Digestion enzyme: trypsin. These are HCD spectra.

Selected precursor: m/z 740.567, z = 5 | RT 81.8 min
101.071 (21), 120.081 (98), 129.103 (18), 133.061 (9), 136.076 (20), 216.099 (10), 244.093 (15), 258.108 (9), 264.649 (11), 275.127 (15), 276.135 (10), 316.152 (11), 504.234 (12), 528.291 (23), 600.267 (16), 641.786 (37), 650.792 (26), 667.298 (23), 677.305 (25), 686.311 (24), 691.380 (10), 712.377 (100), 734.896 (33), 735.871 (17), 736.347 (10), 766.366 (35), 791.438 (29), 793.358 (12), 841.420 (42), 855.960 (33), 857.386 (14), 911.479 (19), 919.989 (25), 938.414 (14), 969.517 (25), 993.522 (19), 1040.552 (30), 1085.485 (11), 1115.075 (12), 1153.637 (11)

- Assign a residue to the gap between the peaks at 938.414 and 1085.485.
  The step is 147.071; phenylalanine (F) has residue mass 147.068 and matches it.

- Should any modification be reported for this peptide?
  Yes. Modification list: deamidation on N7.

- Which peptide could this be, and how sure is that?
  1) HHQTYVN(deam)GFNTAVDQFQELSDLLAKEPSPANAR: 95%

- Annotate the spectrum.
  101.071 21 imm Q
120.081 98 imm F
129.103 18 unknown
133.061 9 unknown
136.076 20 imm Y
216.099 10 int(NT)
244.093 15 int(DQ)
258.108 9 int(QE)
264.649 11 y(5)(2+)
275.127 15 b(2)
276.135 10 int(QF)
316.152 11 int(LSD)
504.234 12 b(4)
528.291 23 y(5)
600.267 16 b(10)(2+)
641.786 37 b(11)-H2O(2+)
650.792 26 b(11)(2+)
667.298 23 b(5)
677.305 25 b(12)-H2O(2+)
686.311 24 b(12)(2+)
691.380 10 y(13)(2+)
712.377 100 y(7)
734.896 33 y(14)(2+)
735.871 17 unknown
736.347 10 unknown
766.366 35 b(6)
791.438 29 y(15)(2+)
793.358 12 b(14)(2+)
841.420 42 y(8)
855.960 33 y(16)(2+)
857.386 14 b(15)(2+)
911.479 19 y(17)-NH3(2+)
919.989 25 y(17)(2+)
938.414 14 b(8)
969.517 25 y(9)
993.522 19 y(18)(2+)
1040.552 30 y(10)
1085.485 11 b(9)
1115.075 12 y(20)(2+)
1153.637 11 y(11)

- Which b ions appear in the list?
  b2, b4, b5, b6, b8, b9, b10, b11, b12, b14 and b15.